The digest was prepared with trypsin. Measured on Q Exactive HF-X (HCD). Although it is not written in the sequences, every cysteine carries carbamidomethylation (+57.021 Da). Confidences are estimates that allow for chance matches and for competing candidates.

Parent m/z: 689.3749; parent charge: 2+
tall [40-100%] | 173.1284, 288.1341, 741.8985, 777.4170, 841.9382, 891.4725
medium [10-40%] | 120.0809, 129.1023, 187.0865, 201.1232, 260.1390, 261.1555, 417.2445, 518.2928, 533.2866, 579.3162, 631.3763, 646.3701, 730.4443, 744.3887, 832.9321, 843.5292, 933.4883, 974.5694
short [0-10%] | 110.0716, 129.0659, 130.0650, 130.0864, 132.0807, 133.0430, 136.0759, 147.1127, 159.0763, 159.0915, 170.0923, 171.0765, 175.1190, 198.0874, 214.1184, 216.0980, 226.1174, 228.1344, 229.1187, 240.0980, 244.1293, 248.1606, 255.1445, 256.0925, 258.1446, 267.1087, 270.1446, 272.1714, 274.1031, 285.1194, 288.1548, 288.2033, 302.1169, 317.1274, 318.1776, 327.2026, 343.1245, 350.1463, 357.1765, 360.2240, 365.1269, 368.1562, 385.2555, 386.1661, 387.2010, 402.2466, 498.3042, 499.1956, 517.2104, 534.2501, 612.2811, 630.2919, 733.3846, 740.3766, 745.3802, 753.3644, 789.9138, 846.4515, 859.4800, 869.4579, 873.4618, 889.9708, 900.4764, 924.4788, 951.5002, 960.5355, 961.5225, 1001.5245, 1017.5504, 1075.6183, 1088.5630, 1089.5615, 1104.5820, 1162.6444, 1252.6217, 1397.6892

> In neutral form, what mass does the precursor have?
1376.735 Da, the result of (m/z minus 1.00728) times 2.

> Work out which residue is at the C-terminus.
Lysine, written K.

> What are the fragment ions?
147.1127: y1 +K; 261.1555: y2 +N; 360.2240: y3 +V; 417.2445: y4 +G; 518.2928: y5 +T; 631.3763: y6 +L; 730.4443: y7 +V; 843.5292: y8 +L; 974.5694: y9 +M; 1075.6183: y10 +T; 1162.6444: y11 +S; 216.0980: b3 +GGT; 129.1023: y1-H2O; 130.0864: y1-NH3; 244.1293: y2-NH3; 198.0874: b3-H2O; 285.1194: b4-H2O; 386.1661: b5-H2O; 517.2104: b6-H2O; 630.2919: b7-H2O

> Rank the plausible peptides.
GGTSTMLVLTGVNK (prob. 0.99)
Probable co-eluting peptide: TGDSGTNVLMNLR (2+), giving 159.0763: b2; 175.1190: y1; 274.1031: b3; 288.2033: y2; 402.2466: y3; 533.2866: y4; 646.3701: y5; 859.4800: y7; 1017.5504: y9; 1104.5820: y10